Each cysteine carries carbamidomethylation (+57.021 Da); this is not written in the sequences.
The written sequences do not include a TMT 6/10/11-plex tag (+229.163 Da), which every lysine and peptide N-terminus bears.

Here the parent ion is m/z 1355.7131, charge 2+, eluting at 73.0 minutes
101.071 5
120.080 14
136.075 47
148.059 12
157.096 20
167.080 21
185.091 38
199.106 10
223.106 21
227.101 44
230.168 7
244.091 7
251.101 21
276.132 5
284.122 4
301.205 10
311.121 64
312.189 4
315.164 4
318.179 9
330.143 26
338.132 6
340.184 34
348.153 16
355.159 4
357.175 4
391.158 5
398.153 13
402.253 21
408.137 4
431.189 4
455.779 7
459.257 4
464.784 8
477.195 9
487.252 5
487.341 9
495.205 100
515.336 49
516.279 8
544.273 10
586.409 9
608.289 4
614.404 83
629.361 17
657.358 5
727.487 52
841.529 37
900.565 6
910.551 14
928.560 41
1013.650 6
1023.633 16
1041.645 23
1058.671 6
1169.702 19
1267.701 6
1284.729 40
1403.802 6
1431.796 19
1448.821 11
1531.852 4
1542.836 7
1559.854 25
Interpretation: ATLVLNSLQDFQPELFGLPSYE, near certain, 99%
Chemical formula: C123[13C]4H193N26[15N]O38
Theoretical neutral mass: 2709.4104 Da
Mass error: +0.4 ppm
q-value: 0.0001
Protein match: Pseudouridine-5'-phosphatase (PUDP, Q08623)
Protein's organism: Homo sapiens
Precursor neutral mass: 2709.412 Da
Peak assignments: 495.205 = y4 | 614.404 = b4 | 311.121 = y2 | 727.487 = b5 | 515.336 = b3 | 136.075 = immonium Y | 227.101 = internal PE | 928.560 = b7 | 1284.729 = b10 | 185.091 = internal PS | 841.529 = b6 | 340.184 = internal PEL | 330.143 = internal PSY-H2O | 1559.854 = b12 | 1041.645 = b8 | 251.101 = internal SY | 402.253 = b2 | 223.106 = internal SY-CO | 167.080 = internal PS-H2O | 157.096 = internal PS-CO | 1431.796 = b11 | 1169.702 = b9 | 1023.633 = b8-H2O | 348.153 = internal PSY | 120.080 = immonium F | 910.551 = b7-H2O | 398.153 = y3 | 148.059 = y1 | 199.106 = internal PE-CO | 301.205 = b1 | 544.273 = internal PELFG | 318.179 = internal LFG | 477.195 = y4-H2O | 586.409 = a4 | 487.341 = a3 | 230.168 = intact tag | 244.091 = internal QD | 1542.836 = b12-NH3 | 1403.802 = a11 | 1267.701 = b10-NH3 | 900.565 = a7 | 1013.650 = a8 | 657.358 = internal PELFGL | 101.071 = immonium Q | 391.158 = internal QDF | 276.132 = internal FQ | 487.252 = internal PELF | 1531.852 = a12 | 608.289 = y5 | 315.164 = internal LNS | 357.175 = internal LQD | 355.159 = internal QPE

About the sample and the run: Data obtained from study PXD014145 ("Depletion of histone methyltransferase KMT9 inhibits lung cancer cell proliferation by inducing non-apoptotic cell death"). Species sampled: Homo sapiens. The sample: strain: A549; material: cells; time: 3 days after transfection; medium: DMEM with 10% fetal calf serum; mixed conditions: siControl and siKMT9alpha knock-down, 4 replicates each. Digestion: trypsin. Fragment spectra were generated by HCD and measured on Q Exactive.